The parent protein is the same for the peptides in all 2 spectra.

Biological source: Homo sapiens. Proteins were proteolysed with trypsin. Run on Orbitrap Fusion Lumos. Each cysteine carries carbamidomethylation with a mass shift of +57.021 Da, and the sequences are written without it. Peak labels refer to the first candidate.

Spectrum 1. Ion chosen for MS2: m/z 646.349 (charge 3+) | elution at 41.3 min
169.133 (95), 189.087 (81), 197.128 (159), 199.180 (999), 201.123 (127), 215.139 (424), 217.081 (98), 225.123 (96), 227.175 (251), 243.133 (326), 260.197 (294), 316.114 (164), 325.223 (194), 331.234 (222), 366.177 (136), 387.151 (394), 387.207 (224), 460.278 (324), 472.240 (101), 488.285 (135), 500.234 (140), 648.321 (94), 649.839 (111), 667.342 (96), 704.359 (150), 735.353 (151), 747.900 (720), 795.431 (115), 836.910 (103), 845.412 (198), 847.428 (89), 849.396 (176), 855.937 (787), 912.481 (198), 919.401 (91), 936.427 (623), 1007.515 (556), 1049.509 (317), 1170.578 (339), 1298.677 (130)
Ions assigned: y6 = 667.342, y7 = 795.431, y9 = 1007.515, y10 = 1170.578, y11 = 1298.677, y11 2+ = 649.839, y13 2+ = 747.900, y15 2+ = 855.937, y16 2+ = 912.481, b2 = 227.175, y15-NH3 2+ = 847.428, a2 = 199.180, internal-PV-CO = 169.133, internal-SE-CO = 189.087, internal-PV = 197.128, internal-IS = 201.123, internal-SE = 217.081, internal-PVK = 325.223, internal-PVKY = 488.285
Leading candidate: IISEPVKYPDKFSQASK, confident

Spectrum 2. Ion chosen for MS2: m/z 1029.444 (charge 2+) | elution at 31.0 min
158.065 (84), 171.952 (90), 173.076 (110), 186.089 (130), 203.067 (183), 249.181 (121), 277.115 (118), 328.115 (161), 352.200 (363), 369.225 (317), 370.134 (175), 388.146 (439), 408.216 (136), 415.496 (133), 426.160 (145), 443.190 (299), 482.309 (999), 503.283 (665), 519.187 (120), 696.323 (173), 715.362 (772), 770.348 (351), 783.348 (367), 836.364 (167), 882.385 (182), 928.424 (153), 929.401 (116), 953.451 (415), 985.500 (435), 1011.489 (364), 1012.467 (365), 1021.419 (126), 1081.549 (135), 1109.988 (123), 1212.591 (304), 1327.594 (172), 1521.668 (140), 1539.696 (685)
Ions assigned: y8 = 696.323, y9 = 783.348, y11 = 953.451, y12 = 1081.549, y13 = 1212.591, y16 = 1539.696, y16 2+ = 770.348, b2 = 203.067, b4 = 388.146, b5 = 519.187, b4-H2O = 370.134, internal-PDD = 328.115
Leading candidate: SDGQMPDDMKGISGGSSSSSK, confident

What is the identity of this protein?
Rhodopsin kinase GRK1 (GRK1, Q15835).

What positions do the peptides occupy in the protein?
IISEPVKYPDKFSQASK (408-424), SDGQMPDDMKGISGGSSSSSK (536-556).

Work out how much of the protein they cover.
38 of 563 residues; coverage 7%.